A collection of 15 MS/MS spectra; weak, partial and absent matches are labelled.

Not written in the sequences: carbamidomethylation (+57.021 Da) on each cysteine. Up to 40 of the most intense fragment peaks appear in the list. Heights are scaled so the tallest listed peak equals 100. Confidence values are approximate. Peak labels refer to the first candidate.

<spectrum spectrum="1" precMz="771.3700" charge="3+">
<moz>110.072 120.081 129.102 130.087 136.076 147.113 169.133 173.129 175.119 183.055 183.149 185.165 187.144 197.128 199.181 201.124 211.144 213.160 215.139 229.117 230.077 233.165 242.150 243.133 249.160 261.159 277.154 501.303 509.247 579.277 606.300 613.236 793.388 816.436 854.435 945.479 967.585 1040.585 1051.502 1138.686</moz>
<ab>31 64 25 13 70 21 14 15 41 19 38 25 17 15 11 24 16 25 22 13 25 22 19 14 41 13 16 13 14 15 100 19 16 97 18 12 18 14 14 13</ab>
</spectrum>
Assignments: 175.119 y1 +R | 509.247 y5 | 606.300 y6 +P | 816.436 y8 +PL | 945.479 y9 +E | 579.277 b6-H2O | 136.076 Imm-Y
Assignment: SPDPTVAIEDNDLEPLPGGGYR [low, 60%]
Measured neutral mass: 2311.088 Da

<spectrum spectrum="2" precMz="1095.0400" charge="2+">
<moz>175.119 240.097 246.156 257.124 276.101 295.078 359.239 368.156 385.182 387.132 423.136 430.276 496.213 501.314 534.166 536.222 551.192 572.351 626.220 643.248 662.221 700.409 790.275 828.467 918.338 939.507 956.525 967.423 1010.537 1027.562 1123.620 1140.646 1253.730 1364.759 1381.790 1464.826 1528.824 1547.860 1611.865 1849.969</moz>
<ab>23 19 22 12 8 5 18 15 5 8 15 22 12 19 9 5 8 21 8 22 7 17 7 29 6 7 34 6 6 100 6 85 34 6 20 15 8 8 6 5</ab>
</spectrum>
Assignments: 175.119 y1 +R | 246.156 y2 +A | 359.239 y3 +L | 430.276 y4 +A | 501.314 y5 +A | 572.351 y6 +A | 700.409 y7 +Q | 828.467 y8 +Q | 956.525 y9 +Q | 1027.562 y10 +A | 1140.646 y11 +I | 1253.730 y12 +I | 1381.790 y13 +Q | 1528.824 y14 +M[Oxidation] | 939.507 y9-NH3 | 1010.537 y10-NH3 | 1123.620 y11-NH3 | 1364.759 y13-NH3 | 1464.826 y14-CH4SO | 1611.865 y15-CH4SO | 240.097 b2-H2O | 368.156 b3-H2O | 496.213 b4-H2O | 643.248 b5-H2O | 918.338 b7-H2O | 257.124 int QQ | 276.101 int QM[Oxidation] | 295.078 int M[Oxidation]M[Oxidation] | 385.182 int QQQ | 423.136 int QM[Oxidation]M[Oxidation] | 536.222 int M[Oxidation]M[Oxidation]QI | 551.192 int QQM[Oxidation]M[Oxidation]
Assignment: EQQQM[Oxidation]M[Oxidation]QIIAQQQAAALAR [very high, 99%]
Theoretical neutral mass: 2188.0729 Da
Matched intensity: 92%
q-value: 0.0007
Measured neutral mass: 2188.065 Da

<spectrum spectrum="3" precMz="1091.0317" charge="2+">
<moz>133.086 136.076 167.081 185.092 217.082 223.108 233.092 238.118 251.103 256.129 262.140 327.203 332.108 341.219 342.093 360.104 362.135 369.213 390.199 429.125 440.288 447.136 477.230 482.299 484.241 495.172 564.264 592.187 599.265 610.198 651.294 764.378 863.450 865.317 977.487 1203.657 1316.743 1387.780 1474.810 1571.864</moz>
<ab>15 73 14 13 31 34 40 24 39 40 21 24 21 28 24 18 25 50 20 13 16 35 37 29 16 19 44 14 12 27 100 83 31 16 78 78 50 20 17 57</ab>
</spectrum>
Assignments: 262.140 y2 +DK | 390.199 y3 +Q | 477.230 y4 +S | 564.264 y5 +S | 651.294 y6 +S | 764.378 y7 +L | 863.450 y8 +V | 977.487 y9 +N | 1203.657 y11 +II | 1316.743 y12 +L | 1387.780 y13 +A | 1474.810 y14 +S | 1571.864 y15 +P | 251.103 b2 +YS | 495.172 b4 +ED | 610.198 b5 +D | 865.317 b8 +PSA | 233.092 b2-H2O | 362.135 b3-H2O | 592.187 b5-H2O | 223.108 a2 | 167.081 int PS-H2O | 185.092 int PS | 217.082 int SE | 238.118 int PSA-H2O | 256.129 int PSA | 327.203 int INV | 332.108 int SED | 341.219 int IIN | 342.093 int EDD-H2O | 360.104 int EDD | 369.213 int PSAL | 440.288 int IINV | 447.136 int SEDD | 482.299 int PSALI | 136.076 Imm-Y
Assignment: YSEDDPSALIINVLSSSQDK [very high, 99%]
Theoretical neutral mass: 2180.0485 Da
Matched intensity: 96%
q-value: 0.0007
Organism: Spodoptera frugiperda
Measured neutral mass: 2180.049 Da

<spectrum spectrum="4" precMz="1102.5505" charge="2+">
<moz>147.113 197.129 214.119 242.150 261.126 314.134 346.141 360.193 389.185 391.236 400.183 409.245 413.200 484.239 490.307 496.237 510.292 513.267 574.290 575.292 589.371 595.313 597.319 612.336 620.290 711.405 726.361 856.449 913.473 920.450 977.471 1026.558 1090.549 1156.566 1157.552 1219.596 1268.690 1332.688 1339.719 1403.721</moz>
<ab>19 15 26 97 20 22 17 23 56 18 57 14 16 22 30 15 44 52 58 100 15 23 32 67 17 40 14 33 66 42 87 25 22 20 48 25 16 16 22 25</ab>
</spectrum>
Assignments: 147.113 y1 +K | 920.450 y9 | 977.471 y10 +G | 1090.549 y11 +I | 1219.596 y12 +E | 1332.688 y13 +L | 1403.721 y14 +A | 242.150 b3 +AGL | 389.185 b4 +M[Oxidation] | 856.449 y9-CH4SO | 913.473 y10-CH4SO | 1026.558 y11-CH4SO | 1268.690 y13-CH4SO | 1339.719 y14-CH4SO | 314.134 int PTD | 346.141 int M[Oxidation]PT | 413.200 int PTDV | 484.239 int PTDVA | 597.319 int PTDVAL
Assignment: AGLM[Oxidation]PTDVALEIGPGTGNM[Oxidation]TVK [high, 90%]
Theoretical neutral mass: 2203.0865 Da
Matched intensity: 48%
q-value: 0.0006
Organism: Spodoptera frugiperda
Measured neutral mass: 2203.086 Da

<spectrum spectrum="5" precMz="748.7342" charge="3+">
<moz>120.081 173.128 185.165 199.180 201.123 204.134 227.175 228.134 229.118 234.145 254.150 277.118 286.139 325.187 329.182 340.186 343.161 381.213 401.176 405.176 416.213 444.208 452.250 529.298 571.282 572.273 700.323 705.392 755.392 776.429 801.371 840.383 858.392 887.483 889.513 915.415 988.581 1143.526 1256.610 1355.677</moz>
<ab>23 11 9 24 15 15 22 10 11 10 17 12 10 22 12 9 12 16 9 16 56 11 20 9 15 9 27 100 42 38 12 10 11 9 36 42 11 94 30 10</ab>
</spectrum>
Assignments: 234.145 y2 +SK | 381.213 y3 +F | 452.250 y4 +A | 705.392 y7 +PGV | 776.429 y8 +A | 889.513 y9 +I | 988.581 y10 +V | 401.176 b3 +RED | 571.282 b5 +AV | 700.323 b6 +E | 801.371 b7 +T | 858.392 b8 +G | 915.415 b9 +G | 1143.526 b11 +LD | 1256.610 b12 +L | 1355.677 b13 +V | 840.383 b8-H2O | 201.123 int VE-CO | 228.134 int GGL | 229.118 int VE | 254.150 int PGV | 286.139 int DAV | 325.187 int APGV | 329.182 int TGGL | 343.161 int GGLD | 120.081 Imm-F
Assignment: REDAVETGGLDLVIAPGVAFSK [very high, 99%]
Theoretical neutral mass: 2243.1798 Da
Matched intensity: 71%
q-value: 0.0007
Measured neutral mass: 2243.181 Da

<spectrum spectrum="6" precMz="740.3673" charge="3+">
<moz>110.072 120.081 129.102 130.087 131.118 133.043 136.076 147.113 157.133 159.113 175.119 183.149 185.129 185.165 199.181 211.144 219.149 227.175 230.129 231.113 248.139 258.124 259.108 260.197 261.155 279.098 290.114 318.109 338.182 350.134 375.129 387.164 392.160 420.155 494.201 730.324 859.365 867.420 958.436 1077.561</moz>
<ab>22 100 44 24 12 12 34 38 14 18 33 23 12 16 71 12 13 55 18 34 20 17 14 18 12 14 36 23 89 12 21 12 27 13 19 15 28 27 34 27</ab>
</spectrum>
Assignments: 147.113 y1 +K | 260.197 y2 +I | 227.175 b2 +IL | 129.102 y1-H2O | 130.087 y1-NH3 | 199.181 a2 | 290.114 int M[Oxidation]AA | 420.155 int SNM[Oxidation]A | 110.072 Imm-H | 133.043 Imm-C(cam)
Assignment: ILICTDSNM[Oxidation]AADHVASMLIK [very low, 35%] / ILICTDSNMAADHVASM[Oxidation]LIK [very low, 25%]
The fragments leave the site open.
Measured neutral mass: 2218.080 Da

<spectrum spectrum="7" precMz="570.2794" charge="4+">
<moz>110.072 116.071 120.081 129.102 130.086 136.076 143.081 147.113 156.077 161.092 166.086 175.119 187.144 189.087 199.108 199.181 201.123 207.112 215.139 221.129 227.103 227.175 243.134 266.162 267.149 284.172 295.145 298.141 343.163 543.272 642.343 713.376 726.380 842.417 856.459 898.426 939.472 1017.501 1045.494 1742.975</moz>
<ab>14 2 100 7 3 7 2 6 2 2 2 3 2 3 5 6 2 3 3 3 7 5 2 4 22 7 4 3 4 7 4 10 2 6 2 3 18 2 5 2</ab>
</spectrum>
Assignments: 147.113 y1 +K | 284.172 y2 +H | 543.272 y4 +CV | 642.343 y5 +V | 713.376 y6 +A | 842.417 y7 +E | 939.472 y8 +P | 295.145 b2 +FF | 129.102 y1-H2O | 130.086 y1-NH3 | 266.162 y2-H2O | 267.149 a2 | 161.092 int ST-CO | 187.144 int TL-CO | 189.087 int ST | 199.108 int PE-CO | 201.123 int LS | 215.139 int TL | 227.103 int PE | 298.141 int PEA | 110.072 Imm-H | 120.081 Imm-F
Assignment: FFSTLSSHLDGFPEAVCVHK [high, 90%]
Theoretical neutral mass: 2277.0888 Da
Matched intensity: 81%
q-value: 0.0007
Organism: Spodoptera frugiperda
Measured neutral mass: 2277.088 Da

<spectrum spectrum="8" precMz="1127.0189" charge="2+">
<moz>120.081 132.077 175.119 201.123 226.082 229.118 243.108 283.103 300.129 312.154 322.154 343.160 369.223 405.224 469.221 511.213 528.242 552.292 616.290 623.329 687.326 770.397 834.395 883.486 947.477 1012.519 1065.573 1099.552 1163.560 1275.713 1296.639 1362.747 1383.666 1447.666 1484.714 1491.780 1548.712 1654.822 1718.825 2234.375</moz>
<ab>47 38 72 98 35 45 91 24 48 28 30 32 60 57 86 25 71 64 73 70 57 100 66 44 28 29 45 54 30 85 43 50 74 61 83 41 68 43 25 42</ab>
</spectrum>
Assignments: 175.119 y1 +R | 322.154 y2 +M[Oxidation] | 469.221 y3 +F | 616.290 y4 +F | 687.326 y5 +A | 834.395 y6 +F | 947.477 y7 +I | 1163.560 y9 +SE | 229.118 b2 +DI | 343.160 b3 +N | 528.242 b5 +QG | 405.224 y3-CH4SO | 552.292 y4-CH4SO | 623.329 y5-CH4SO | 770.397 y6-CH4SO | 883.486 y7-CH4SO | 1012.519 y8-CH4SO | 1099.552 y9-CH4SO | 1447.666 y12-CH4SO | 1548.712 y13-CH4SO | 1718.825 y15-CH4SO | 511.213 b5-NH3 | 201.123 a2 | 300.129 int NQG | 120.081 Imm-F
Assignment: DINQGLTSNM[Oxidation]SEIFAFFM[Oxidation]R [very high, 99%]
Theoretical neutral mass: 2252.0242 Da
Matched intensity: 64%
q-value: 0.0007
Measured neutral mass: 2252.023 Da

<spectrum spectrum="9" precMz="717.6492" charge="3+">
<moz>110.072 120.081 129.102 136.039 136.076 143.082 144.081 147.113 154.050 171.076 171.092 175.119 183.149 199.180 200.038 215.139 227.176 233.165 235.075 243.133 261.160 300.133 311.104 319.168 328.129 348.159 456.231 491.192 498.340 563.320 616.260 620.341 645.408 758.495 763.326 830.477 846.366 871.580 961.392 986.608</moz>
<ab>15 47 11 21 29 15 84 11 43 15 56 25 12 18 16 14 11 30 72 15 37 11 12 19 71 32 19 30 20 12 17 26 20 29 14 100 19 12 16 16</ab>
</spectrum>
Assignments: 175.119 y1 +R | 319.168 y3 +SG | 456.231 y4 +H | 616.260 y5 +C | 763.326 y6 +F | 235.075 b2 +SM[Oxidation] | 348.159 b3 +L | 846.366 y7-CH4SO | 961.392 y8-CH4SO | 171.076 b2-CH4SO | 110.072 Imm-H | 120.081 Imm-F
Assignment: SM[Oxidation]LFILEEFDM[Oxidation]FCHSGR [high, 90%]
Theoretical neutral mass: 2149.9271 Da
Matched intensity: 28%
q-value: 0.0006
Measured neutral mass: 2149.926 Da

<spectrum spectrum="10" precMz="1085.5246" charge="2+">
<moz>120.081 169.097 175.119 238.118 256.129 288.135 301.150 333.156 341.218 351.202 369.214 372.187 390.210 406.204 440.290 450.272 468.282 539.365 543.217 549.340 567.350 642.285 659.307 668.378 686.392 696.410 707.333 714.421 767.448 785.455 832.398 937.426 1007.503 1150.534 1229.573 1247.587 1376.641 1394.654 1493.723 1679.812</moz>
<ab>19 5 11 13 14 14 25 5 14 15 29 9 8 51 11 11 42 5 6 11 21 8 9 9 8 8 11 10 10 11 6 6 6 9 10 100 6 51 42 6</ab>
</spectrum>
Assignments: 175.119 y1 +R | 406.204 y4 +GSS | 707.333 y7 +SVD | 937.426 y9 +TE | 1150.534 y12 +GGV | 1247.587 y13 +P | 1394.654 y14 +F | 1493.723 y15 +V | 1679.812 y17 +SV | 1229.573 y13-H2O | 1376.641 y14-H2O | 288.135 b3-H2O | 301.150 int NSV | 333.156 int FAN | 372.187 int ANSV | 120.081 Imm-F
Assignment: GTFANSVVFPGGVTESVDGSSR [high, 90%]
Theoretical neutral mass: 2169.0338 Da
Matched intensity: 56%
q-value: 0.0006
Organism: Spodoptera frugiperda
Measured neutral mass: 2169.035 Da

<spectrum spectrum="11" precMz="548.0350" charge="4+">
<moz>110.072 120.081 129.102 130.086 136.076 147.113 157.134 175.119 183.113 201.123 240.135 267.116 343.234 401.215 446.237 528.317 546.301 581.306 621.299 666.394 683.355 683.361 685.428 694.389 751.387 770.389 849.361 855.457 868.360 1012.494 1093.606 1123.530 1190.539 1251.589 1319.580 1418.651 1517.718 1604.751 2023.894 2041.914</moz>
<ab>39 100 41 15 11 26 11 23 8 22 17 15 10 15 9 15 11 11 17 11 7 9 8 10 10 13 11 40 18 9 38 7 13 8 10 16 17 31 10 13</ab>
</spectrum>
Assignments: 175.119 y1 +R | 546.301 y5 | 683.361 y6 +H | 770.389 y7 +S | 1012.494 y9 +NQ | 581.306 b5 | 694.389 b6 +L | 1123.530 y10-NH3 | 1251.589 y11-NH3 | 666.394 a6 | 110.072 Imm-H
Assignment: LTTHQLLNQQNQSHAQATR [high, 90%]
Theoretical neutral mass: 2188.1097 Da
Matched intensity: 21%
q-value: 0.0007
Measured neutral mass: 2188.111 Da

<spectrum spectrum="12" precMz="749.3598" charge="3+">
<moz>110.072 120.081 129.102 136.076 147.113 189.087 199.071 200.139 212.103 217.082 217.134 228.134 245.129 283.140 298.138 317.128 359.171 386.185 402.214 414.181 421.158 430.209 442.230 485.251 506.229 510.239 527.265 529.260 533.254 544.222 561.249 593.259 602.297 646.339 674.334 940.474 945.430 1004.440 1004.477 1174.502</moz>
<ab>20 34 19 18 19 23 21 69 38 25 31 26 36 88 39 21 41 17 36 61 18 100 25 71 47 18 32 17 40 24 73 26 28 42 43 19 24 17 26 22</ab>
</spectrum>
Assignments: 147.113 y1 +K | 506.229 y4 +PM[Oxidation]D | 593.259 y5 +S | 1004.477 y9 | 217.082 b2 +DT | 945.430 b8 | 129.102 y1-H2O | 442.230 y4-CH4SO | 529.260 y5-CH4SO | 940.474 y9-CH4SO | 199.071 b2-H2O | 298.138 b3-H2O | 189.087 a2 | 110.072 Imm-H | 136.076 Imm-Y
Assignment: DTVYEVHTPSLPSNLSPM[Oxidation]DK [high, 90%]
Theoretical neutral mass: 2245.0573 Da
Matched intensity: 26%
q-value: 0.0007
Measured neutral mass: 2245.058 Da

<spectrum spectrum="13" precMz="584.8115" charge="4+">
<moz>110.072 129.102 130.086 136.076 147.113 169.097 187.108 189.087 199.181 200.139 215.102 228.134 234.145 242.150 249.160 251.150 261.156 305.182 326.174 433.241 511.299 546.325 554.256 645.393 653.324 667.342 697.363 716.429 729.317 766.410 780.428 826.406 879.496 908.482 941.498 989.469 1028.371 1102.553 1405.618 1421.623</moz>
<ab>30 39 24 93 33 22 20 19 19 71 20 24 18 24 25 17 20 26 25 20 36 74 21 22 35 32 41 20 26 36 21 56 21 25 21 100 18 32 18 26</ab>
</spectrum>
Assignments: 147.113 y1 +K | 261.156 y2 +N | 511.299 y4 +HL | 697.363 y6 +AD | 826.406 y7 +E | 989.469 y8 +Y | 1102.553 y9 +L | 215.102 b2 +VD | 653.324 b6 | 766.410 b7 +L | 879.496 b8 +L | 129.102 y1-H2O | 130.086 y1-NH3 | 187.108 a2 | 189.087 int ST | 200.139 int NL-CO | 228.134 int NL | 242.150 int LQ | 251.150 int HL | 110.072 Imm-H | 136.076 Imm-Y
Assignment: VDSTHLLLQNLLYEADHLNK [very high, 99%]
Theoretical neutral mass: 2335.2172 Da
Matched intensity: 62%
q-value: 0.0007
Measured neutral mass: 2335.217 Da

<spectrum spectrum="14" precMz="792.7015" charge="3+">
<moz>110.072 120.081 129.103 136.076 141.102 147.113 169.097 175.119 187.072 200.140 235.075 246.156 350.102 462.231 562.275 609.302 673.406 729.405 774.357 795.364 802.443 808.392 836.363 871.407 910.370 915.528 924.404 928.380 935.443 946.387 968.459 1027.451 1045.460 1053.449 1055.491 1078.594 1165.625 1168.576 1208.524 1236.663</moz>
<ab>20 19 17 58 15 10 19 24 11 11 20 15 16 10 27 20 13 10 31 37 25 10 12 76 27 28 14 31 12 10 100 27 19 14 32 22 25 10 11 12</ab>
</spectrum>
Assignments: 175.119 y1 +R | 562.275 y4 +SNW | 774.357 y6 +PD | 871.407 y7 +P | 968.459 y8 +P | 1055.491 y9 +S | 1168.576 y10 +L | 946.387 b9 | 1045.460 b10 +V | 1208.524 b11 +Y | 928.380 b9-H2O | 1027.451 b10-H2O | 110.072 Imm-H | 136.076 Imm-Y
Assignment: HDTSPYGSTVYLSPPPDSNWR [high, 90%]
Theoretical neutral mass: 2375.0818 Da
Matched intensity: 52%
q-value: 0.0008
Measured neutral mass: 2375.083 Da

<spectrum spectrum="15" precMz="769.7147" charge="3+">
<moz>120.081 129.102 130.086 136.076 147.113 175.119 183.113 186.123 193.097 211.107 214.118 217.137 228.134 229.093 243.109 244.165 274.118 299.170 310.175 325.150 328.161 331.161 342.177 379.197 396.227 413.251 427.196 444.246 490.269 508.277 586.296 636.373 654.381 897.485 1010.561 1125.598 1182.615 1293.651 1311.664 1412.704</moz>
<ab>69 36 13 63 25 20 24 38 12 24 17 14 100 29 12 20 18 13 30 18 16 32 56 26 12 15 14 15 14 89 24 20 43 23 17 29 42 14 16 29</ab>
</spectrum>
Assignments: 147.113 y1 +K | 310.175 y2 +Y | 508.277 y4 +PT | 636.373 y5 +K | 897.485 y7 +NF | 1010.561 y8 +I | 1125.598 y9 +D | 1182.615 y10 +G | 1311.664 y11 +E | 1412.704 y12 +T | 228.134 b2 +LN | 342.177 b3 +N | 129.102 y1-H2O | 130.086 y1-NH3 | 490.269 y4-H2O | 1293.651 y11-H2O | 211.107 b2-NH3 | 325.150 b3-NH3 | 186.123 int NV-CO | 214.118 int NV | 229.093 int NN | 328.161 int NNV | 120.081 Imm-F | 136.076 Imm-Y
Assignment: LNNVFSGYTEGDINFKPTYK [very high, 99%]
Theoretical neutral mass: 2306.1219 Da
Matched intensity: 72%
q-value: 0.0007
Organism: Spodoptera frugiperda
Measured neutral mass: 2306.122 Da

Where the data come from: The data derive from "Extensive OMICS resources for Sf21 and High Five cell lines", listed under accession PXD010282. Organisms in this study: Spodoptera frugiperda and Trichoplusia ni. The proteins had been digested by trypsin. These are deconvoluted peaks, so an ion of higher charge, the precursor included, can appear at its 1+ m/z.